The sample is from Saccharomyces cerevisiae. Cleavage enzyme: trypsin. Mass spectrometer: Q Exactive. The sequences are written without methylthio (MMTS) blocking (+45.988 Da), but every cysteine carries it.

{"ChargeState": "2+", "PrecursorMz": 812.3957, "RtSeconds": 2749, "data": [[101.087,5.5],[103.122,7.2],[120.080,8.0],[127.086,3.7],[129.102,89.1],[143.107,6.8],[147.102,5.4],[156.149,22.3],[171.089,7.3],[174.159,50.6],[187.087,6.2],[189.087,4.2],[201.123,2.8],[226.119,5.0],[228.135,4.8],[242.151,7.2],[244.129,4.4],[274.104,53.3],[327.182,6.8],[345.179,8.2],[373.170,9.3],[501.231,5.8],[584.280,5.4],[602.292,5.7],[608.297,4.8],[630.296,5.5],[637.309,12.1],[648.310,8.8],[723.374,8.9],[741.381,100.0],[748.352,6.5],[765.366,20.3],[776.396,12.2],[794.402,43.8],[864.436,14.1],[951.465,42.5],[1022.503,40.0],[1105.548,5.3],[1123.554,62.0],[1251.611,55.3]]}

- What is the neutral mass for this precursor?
  (m/z − 1.00728) × 2 = 1622.777 Da.

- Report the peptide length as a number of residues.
  14 residues in total.

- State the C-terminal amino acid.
  Arginine, symbol R.

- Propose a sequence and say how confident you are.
  #1 SDAVQTASVQWFER	99%

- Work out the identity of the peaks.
  120.080: F immonium | 228.135: VQ internal | 274.104: b3 | 345.179: a4 | 373.170: b4 | 501.231: b5 | 637.309: y4 | 765.366: y5 | 864.436: y6 | 951.465: y7 | 1022.503: y8 | 1105.548: y9-H2O | 1123.554: y9 | 1251.611: y10

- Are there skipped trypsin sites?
  No missed sites.